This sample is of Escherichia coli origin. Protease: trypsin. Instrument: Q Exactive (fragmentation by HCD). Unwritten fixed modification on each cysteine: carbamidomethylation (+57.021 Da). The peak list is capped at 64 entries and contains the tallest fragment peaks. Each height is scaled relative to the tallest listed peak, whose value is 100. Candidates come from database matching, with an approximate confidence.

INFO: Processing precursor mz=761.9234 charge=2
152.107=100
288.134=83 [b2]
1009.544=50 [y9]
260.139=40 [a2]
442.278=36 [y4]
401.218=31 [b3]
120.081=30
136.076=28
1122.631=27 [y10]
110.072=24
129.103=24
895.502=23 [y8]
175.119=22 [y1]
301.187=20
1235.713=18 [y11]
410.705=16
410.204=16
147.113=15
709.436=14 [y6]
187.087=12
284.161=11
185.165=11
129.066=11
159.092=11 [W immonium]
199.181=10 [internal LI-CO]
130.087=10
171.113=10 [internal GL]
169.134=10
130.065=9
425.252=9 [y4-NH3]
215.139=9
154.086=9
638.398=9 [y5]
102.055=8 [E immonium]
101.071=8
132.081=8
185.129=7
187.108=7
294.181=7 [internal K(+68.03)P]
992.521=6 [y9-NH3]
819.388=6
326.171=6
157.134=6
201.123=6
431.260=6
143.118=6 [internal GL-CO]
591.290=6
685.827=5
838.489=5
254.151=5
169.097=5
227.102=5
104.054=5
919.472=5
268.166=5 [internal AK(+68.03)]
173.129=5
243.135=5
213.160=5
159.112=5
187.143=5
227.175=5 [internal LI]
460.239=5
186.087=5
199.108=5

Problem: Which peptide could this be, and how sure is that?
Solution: TWLINGEAK(+68.03)PGLR
How sure: near certain

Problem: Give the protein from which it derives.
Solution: N-acetylneuraminate epimerase (nanM, Q8X554), residues 222 to 234.

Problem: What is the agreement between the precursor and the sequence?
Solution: The error is +1.2 ppm, given a calculated m/z of 761.9225.

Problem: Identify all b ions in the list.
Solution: b2 and b3.